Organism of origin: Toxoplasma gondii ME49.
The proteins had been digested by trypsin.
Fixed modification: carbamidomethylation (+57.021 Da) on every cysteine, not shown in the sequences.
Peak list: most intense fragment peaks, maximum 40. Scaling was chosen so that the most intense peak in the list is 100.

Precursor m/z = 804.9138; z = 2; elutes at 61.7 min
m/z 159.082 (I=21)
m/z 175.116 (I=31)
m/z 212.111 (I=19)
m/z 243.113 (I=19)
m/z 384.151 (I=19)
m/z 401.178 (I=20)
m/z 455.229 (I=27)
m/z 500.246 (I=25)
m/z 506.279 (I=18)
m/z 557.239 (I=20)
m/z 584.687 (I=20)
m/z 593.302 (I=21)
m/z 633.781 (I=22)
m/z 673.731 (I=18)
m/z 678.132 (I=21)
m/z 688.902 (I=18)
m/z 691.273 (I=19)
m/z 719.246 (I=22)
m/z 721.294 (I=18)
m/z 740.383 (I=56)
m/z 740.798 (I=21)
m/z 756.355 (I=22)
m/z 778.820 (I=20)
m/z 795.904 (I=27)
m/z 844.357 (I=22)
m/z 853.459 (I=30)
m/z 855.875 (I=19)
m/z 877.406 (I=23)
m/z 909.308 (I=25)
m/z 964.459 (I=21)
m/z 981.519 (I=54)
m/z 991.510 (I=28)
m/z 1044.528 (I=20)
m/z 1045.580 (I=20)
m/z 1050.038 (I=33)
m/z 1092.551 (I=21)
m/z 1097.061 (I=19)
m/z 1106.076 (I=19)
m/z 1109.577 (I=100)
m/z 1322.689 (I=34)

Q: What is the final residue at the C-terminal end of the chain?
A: R, that is, arginine.

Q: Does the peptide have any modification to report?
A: Yes, namely oxidation on M11.

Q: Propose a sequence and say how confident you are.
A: TGQNVQQLFSM(ox)IAR - near certain, 99%

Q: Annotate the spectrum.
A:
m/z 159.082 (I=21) unassigned
m/z 175.116 (I=31) unassigned
m/z 212.111 (I=19) unassigned
m/z 243.113 (I=19) unassigned
m/z 384.151 (I=19) b_4-NH3
m/z 401.178 (I=20) b_4
m/z 455.229 (I=27) unassigned
m/z 500.246 (I=25) b_5
m/z 506.279 (I=18) y_4
m/z 557.239 (I=20) unassigned
m/z 584.687 (I=20) unassigned
m/z 593.302 (I=21) y_5
m/z 633.781 (I=22) unassigned
m/z 673.731 (I=18) unassigned
m/z 678.132 (I=21) unassigned
m/z 688.902 (I=18) unassigned
m/z 691.273 (I=19) unassigned
m/z 719.246 (I=22) unassigned
m/z 721.294 (I=18) unassigned
m/z 740.383 (I=56) y_6
m/z 740.798 (I=21) unassigned
m/z 756.355 (I=22) unassigned
m/z 778.820 (I=20) unassigned
m/z 795.904 (I=27) precursor-H2O++
m/z 844.357 (I=22) unassigned
m/z 853.459 (I=30) y_7
m/z 855.875 (I=19) unassigned
m/z 877.406 (I=23) unassigned
m/z 909.308 (I=25) unassigned
m/z 964.459 (I=21) unassigned
m/z 981.519 (I=54) y_8
m/z 991.510 (I=28) unassigned
m/z 1044.528 (I=20) unassigned
m/z 1045.580 (I=20) y_9-CH4SO
m/z 1050.038 (I=33) unassigned
m/z 1092.551 (I=21) y_9-NH3
m/z 1097.061 (I=19) unassigned
m/z 1106.076 (I=19) unassigned
m/z 1109.577 (I=100) y_9
m/z 1322.689 (I=34) y_11

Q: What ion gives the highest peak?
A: For m/z 1109.577, the assignment is y_9: the last 9 residues (QQLFSMIAR), charge 1+.

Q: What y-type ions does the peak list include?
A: y4, y5, y6, y7, y8, y9 and y11.

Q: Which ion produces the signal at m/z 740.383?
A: m/z: 740.383 | Ion: y_6 | Description: the last 6 residues (FSMIAR), charge 1+

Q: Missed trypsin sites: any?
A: None were missed.